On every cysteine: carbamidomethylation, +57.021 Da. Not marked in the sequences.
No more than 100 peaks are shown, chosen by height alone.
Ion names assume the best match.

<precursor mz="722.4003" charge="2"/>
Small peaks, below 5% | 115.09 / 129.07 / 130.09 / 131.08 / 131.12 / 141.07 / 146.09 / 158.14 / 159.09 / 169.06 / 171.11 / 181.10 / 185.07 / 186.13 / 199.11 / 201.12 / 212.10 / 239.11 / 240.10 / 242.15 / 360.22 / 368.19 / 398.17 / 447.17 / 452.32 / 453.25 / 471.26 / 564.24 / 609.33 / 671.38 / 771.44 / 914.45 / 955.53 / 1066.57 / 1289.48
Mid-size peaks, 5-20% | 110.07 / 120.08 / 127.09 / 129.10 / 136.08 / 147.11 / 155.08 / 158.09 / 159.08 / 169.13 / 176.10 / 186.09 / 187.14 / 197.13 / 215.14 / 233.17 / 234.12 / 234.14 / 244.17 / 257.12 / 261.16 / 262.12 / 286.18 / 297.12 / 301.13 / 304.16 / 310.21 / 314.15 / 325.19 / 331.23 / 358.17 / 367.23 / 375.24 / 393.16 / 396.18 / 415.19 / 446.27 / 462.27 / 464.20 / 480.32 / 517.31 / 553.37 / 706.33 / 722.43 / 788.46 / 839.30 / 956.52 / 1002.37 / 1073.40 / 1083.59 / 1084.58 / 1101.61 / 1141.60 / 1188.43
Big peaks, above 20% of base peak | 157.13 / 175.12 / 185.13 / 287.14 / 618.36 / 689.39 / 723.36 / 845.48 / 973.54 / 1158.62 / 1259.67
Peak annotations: 175.12 is y1, 375.24 is y3, 446.27 is y4, 517.31 is y5, 618.36 is y6, 689.39 is y7, 788.46 is y8, 845.48 is y9, 973.54 is y10, 1101.61 is y11, 1158.62 is y12, 1259.67 is y13, 185.13 is b2, 286.18 is b3, 471.26 is b5, 158.09 is y1-NH3, 671.38 is y7-H2O, 771.44 is y8-NH3, 955.53 is y10-H2O, 956.52 is y10-NH3, 1083.59 is y11-H2O, 1084.58 is y11-NH3, 1141.60 is y12-NH3, 325.19 is b4-H2O, 157.13 is a2, 131.08 is int(TG-CO), 141.07 is int(TG-H2O), 159.08 is int(TG), 171.11 is int(VA), 186.09 is int(GQ), 187.14 is int(IT-CO), 197.13 is int(IT-H2O), 201.12 is int(SI), 215.14 is int(IT), 257.12 is int(QQ), 287.14 is int(TGQ), 314.15 is int(GQQ), 415.19 is int(TGQQ), 158.14 is a2 isotope, 186.13 is b2 isotope
Best candidate: AITGQQGVATAASIR
Assignment confidence: 0.99
Modified residues: none | Error: +1.3 ppm | Explained intensity: 59% | Cleavages seen: 12 of 14 | Order taken from the database: A1-I2, S13-I14

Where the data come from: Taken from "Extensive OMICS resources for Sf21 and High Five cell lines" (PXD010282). Species in the dataset: Spodoptera frugiperda and Trichoplusia ni. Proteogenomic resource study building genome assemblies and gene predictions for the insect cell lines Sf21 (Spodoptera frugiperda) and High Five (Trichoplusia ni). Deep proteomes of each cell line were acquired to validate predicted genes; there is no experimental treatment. Peptides were generated by digestion with trypsin. Where isotope peaks gave a fragment's charge, it was converted to its singly charged m/z.